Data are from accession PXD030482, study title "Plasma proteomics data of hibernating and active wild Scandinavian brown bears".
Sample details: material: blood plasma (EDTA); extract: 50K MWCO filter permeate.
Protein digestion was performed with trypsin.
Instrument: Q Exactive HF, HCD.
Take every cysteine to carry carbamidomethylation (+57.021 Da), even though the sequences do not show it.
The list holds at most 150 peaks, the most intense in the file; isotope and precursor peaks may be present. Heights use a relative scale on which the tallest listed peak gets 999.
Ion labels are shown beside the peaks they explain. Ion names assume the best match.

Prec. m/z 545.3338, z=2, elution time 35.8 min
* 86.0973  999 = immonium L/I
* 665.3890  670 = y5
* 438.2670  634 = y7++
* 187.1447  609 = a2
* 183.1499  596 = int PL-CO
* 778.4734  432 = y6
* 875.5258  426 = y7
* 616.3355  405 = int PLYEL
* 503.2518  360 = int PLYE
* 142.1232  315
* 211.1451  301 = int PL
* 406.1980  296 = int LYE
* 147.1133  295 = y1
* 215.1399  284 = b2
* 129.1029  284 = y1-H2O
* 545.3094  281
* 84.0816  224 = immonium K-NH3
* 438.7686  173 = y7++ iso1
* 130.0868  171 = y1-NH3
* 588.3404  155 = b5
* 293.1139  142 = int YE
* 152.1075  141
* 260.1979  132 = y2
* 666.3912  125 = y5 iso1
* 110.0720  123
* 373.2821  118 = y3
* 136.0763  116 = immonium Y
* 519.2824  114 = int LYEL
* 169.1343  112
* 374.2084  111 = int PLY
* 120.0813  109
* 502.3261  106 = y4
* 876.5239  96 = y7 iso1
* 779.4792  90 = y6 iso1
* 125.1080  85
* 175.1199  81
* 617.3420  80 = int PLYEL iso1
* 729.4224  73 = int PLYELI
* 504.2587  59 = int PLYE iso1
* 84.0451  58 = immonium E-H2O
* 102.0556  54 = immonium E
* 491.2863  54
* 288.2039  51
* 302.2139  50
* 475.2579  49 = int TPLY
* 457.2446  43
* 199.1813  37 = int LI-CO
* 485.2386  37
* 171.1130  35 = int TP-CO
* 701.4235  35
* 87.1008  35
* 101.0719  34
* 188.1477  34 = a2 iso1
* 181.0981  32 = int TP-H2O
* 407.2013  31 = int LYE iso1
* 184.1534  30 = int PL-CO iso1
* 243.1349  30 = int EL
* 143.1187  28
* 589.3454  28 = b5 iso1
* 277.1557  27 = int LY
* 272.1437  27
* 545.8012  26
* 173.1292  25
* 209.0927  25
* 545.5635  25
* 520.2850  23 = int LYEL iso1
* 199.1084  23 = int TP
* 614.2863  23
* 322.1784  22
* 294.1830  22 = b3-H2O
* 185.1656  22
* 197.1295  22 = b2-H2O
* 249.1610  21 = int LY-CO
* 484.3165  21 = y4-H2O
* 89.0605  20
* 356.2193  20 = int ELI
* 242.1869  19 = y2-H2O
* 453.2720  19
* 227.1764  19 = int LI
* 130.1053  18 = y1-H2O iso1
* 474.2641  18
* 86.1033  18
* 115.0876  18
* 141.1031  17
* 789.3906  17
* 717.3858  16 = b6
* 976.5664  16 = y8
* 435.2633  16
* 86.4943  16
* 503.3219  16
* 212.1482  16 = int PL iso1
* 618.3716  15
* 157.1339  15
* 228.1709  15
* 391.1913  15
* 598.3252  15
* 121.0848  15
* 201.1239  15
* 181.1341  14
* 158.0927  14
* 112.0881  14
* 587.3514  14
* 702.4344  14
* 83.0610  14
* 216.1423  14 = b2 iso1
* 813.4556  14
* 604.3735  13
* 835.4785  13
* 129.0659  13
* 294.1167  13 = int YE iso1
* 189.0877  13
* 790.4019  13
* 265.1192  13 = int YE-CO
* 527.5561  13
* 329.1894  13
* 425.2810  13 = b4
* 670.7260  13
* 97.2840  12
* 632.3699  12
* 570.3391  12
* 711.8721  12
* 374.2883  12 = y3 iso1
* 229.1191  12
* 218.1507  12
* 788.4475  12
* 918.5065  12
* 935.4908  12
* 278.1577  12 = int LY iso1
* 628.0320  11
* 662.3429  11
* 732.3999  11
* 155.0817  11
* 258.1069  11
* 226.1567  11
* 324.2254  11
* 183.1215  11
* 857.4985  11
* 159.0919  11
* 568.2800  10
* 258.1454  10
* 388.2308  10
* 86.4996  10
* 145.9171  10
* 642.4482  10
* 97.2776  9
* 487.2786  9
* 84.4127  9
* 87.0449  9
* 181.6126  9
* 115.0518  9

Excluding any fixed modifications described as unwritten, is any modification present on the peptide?
Modifications to report: none.

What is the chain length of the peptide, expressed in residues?
It has 9 residues.

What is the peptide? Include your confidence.
LTPLYELIK
Confidence: near certain, 99%

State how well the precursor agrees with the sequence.
The m/z calculates to 545.3314, so the error is +4.5 ppm.

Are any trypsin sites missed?
None.